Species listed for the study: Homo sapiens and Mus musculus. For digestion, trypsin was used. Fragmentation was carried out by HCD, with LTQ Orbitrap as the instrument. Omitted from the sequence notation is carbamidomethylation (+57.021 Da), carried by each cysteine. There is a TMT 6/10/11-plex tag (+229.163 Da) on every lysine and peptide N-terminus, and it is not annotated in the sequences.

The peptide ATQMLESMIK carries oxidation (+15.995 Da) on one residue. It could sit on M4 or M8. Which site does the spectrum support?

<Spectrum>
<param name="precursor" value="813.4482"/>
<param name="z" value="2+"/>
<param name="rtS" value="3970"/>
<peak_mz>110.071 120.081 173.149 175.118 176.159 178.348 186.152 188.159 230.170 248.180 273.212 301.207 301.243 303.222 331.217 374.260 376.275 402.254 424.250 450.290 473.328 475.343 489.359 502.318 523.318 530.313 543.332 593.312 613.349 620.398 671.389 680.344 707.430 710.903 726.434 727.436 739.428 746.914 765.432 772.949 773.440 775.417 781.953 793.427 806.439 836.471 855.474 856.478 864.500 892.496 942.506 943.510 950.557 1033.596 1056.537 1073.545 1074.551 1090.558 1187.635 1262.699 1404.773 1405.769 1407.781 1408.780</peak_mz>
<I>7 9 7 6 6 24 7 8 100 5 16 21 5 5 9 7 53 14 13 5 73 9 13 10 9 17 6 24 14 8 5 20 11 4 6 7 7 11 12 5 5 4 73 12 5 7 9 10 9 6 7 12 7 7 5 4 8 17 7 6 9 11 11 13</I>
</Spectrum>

A fit to y3 at 620.398, y4 at 707.430 and y5 at 836.471 is obtained with M4 and not with M8. Site: M4. Peptide: ATQM[Oxidation]LESMIK.

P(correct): 0.99
Assigned peaks: y1 +K at 376.275, y2 +I at 489.359, y3 +M at 620.398, y4 +S at 707.430, y5 +E at 836.471, b1 +A at 301.207, b2 +T at 402.254, b3 +Q at 530.313, b4-CH4SO at 613.349, b5-CH4SO at 726.434, b6-CH4SO at 855.474, b7-CH4SO at 942.506, b8-CH4SO at 1073.545, a1 at 273.212, a2 at 374.260, a3 at 502.318, tag ion at 230.170